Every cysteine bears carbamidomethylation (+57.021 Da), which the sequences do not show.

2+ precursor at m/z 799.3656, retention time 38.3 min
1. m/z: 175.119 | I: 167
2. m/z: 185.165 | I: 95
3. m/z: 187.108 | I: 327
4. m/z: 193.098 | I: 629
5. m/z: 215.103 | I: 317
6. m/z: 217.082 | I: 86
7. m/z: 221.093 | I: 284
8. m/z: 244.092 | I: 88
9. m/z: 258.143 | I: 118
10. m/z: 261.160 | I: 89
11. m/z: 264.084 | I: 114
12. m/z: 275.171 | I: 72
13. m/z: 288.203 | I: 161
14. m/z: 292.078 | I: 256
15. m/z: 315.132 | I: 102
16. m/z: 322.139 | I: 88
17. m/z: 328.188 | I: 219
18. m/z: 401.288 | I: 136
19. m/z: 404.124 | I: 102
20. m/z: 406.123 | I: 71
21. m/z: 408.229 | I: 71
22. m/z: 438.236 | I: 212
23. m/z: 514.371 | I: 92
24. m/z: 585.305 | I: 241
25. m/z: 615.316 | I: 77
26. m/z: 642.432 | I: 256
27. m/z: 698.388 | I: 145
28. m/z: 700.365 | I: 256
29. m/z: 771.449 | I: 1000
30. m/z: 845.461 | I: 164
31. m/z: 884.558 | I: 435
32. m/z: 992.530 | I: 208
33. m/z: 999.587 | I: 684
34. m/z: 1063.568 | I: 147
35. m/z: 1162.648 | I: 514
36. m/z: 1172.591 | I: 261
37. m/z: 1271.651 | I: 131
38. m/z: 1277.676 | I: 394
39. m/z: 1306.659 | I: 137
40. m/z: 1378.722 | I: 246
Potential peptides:
#1 MCNEAFFLFYQK, probability 99%
Elemental formula: C75H104N16O19S2 | Mass error: +3.8 ppm | Explained intensity: 23% | Cleavages seen: 9 of 11 | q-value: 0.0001 | Precursor neutral mass: 1596.717 Da
Peak labels: 292.08: b2+, 585.31: y4+, 438.24: y3+, 992.53: y7+, 845.46: y6+, 1063.57: y8+, 698.39: y5+, 1306.66: y10+, 258.14: y2-NH3+, 264.08: a2+, 315.13: int. NEA, 404.12: int. CNE, 275.17: y2+, 406.12: b3+, 408.23: int. FFL
Probably co-isolated: DVLVDSELLYAYAK (2+), giving 215.10: b2+, 328.19: b3+, 615.32: y5+, 1172.59: y10+, 1271.65: y11+

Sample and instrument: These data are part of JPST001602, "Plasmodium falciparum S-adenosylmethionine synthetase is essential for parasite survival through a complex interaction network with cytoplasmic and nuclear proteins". Experimental condition: organism: Plasmodium falciparum; strain: NF54; extract: streptavidin pull-down of biotinylated proteins; method: nanoLC-MS/MS Orbitrap Exploris 480 DDA positive mode. Digestion: trypsin. Fragmentation | HCD.